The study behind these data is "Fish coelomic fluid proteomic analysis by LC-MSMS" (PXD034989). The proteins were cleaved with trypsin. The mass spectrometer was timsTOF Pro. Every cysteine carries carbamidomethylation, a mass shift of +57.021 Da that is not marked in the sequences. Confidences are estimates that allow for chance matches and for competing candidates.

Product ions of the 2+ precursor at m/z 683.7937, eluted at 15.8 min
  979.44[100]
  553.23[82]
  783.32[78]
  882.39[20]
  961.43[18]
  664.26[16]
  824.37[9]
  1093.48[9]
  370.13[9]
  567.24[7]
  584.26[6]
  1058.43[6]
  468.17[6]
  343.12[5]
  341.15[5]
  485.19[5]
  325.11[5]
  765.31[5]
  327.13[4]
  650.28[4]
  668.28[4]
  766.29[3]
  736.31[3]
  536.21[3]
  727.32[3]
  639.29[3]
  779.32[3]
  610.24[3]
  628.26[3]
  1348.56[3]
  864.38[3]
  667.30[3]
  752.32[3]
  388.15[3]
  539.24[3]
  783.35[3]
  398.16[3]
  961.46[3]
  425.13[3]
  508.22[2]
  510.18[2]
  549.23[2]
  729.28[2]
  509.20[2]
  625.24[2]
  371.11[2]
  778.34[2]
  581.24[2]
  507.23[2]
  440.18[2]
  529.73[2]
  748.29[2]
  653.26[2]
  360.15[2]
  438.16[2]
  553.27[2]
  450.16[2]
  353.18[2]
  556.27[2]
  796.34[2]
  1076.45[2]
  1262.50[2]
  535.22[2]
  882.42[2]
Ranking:
- ADSNPVTEPDNAH, probability 99%
Formula: C55H83N17O24
Calculated monoisotopic mass: 1365.5797 Da
Mass error: -5.0 ppm
Matched intensity: 80%
Neutral mass: 1365.573 Da
Peak annotations: 341.15 y3; 553.23 y5; 783.32 y7; 882.39 y8; 979.44 y9; 1093.48 y10; 388.15 b4; 485.19 b5; 584.26 b6; 535.22 y5-H2O; 536.21 y5-NH3; 664.26 y6-H2O; 765.31 y7-H2O; 766.29 y7-NH3; 864.38 y8-H2O; 961.43 y9-H2O; 1076.45 y10-NH3; 370.13 b4-H2O; 371.11 b4-NH3; 468.17 b5-NH3; 567.24 b6-NH3; 667.30 b7-H2O; 668.28 b7-NH3; 796.34 b8-H2O; 360.15 a4; 556.27 a6; 398.16 int(PDNA); 639.29 int(PVTEPD)